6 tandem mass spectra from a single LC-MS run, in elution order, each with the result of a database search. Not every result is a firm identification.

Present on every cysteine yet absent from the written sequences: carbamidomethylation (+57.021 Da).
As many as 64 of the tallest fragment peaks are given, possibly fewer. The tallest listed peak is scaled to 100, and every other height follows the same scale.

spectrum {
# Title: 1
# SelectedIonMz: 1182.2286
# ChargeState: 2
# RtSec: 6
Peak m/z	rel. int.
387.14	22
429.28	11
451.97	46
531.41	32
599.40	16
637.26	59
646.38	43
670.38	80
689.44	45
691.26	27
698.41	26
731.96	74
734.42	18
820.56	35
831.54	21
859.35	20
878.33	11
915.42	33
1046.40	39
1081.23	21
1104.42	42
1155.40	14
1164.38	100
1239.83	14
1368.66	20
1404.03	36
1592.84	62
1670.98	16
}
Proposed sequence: no confident match

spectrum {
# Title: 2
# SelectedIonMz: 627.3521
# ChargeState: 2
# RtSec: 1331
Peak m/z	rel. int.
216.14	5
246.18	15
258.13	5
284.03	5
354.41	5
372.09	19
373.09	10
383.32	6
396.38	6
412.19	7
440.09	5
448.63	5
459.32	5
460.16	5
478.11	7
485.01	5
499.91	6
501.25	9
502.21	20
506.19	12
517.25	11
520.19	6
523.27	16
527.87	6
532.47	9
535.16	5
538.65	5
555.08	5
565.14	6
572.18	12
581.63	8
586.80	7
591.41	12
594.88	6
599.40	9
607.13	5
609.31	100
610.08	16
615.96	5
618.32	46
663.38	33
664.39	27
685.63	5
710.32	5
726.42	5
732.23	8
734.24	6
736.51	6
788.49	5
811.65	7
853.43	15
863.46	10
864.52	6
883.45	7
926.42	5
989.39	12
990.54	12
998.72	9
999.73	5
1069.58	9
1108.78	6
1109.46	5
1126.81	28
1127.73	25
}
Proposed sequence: unknown

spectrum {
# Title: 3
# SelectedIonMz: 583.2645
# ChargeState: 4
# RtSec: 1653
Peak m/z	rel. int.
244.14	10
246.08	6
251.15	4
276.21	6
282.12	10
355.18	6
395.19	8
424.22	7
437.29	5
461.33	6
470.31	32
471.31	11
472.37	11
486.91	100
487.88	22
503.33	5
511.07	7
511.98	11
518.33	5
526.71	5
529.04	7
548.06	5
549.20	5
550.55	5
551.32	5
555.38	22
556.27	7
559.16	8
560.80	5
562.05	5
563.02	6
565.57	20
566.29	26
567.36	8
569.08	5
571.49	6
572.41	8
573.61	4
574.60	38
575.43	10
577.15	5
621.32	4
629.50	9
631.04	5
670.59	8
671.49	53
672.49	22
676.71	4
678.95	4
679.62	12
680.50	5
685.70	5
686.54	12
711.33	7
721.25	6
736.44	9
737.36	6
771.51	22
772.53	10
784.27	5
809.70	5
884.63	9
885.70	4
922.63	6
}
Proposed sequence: unassigned

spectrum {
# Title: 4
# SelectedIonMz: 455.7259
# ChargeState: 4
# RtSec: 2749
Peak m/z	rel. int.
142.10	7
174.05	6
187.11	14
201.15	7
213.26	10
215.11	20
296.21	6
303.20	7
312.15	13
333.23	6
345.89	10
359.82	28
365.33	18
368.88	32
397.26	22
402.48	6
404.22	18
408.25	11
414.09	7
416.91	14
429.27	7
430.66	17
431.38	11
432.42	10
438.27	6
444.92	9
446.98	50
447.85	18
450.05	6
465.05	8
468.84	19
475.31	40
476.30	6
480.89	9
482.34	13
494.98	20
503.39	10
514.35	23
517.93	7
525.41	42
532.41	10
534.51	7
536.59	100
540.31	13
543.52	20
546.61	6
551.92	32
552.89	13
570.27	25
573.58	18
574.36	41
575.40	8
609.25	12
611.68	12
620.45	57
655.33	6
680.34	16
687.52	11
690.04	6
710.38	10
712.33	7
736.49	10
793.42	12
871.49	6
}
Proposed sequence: VREFWNQMWRPDR
How sure: 75%
Ion assignments: 359.82 b5^2 | 365.33 y5^2 | 416.91 b6^2 | 480.89 b7^2 | 494.98 y7^2 | 514.35 b4-18 | 532.41 b4 | 546.61 b8^2 | 551.92 y8^2 | 574.36 y12^3 | 712.33 y5-17

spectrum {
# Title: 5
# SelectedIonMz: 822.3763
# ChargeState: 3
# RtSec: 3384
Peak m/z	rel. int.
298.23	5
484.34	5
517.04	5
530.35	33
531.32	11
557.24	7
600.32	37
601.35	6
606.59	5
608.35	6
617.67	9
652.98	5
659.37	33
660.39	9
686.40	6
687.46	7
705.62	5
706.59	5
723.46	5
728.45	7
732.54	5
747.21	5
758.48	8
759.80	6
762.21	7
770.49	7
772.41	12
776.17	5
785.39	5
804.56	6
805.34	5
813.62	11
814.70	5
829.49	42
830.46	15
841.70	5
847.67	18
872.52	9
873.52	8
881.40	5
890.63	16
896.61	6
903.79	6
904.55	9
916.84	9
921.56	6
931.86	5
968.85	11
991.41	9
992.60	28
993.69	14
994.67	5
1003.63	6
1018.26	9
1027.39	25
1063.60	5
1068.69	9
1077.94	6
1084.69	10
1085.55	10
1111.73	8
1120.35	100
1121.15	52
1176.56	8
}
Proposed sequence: not identified

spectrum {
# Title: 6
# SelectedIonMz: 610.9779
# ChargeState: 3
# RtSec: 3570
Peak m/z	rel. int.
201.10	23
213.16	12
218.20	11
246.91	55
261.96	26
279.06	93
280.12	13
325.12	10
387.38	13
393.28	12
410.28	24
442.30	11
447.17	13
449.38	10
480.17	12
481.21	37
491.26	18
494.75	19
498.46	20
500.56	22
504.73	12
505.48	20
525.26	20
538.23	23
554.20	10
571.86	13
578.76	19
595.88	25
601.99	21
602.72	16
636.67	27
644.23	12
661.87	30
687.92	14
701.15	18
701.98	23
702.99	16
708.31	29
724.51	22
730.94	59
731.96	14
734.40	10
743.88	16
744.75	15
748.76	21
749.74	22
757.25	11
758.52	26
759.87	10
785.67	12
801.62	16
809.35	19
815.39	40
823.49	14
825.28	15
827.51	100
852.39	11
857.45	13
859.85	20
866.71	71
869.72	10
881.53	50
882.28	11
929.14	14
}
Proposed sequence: no peptide assigned

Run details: Taxonomy: Cutibacterium granulosum DSM 20700. The protease here was trypsin. Spectra from Orbitrap Fusion Lumos, fragmentation method CID. The fragment scans are low resolution (about ±0.5 m/z).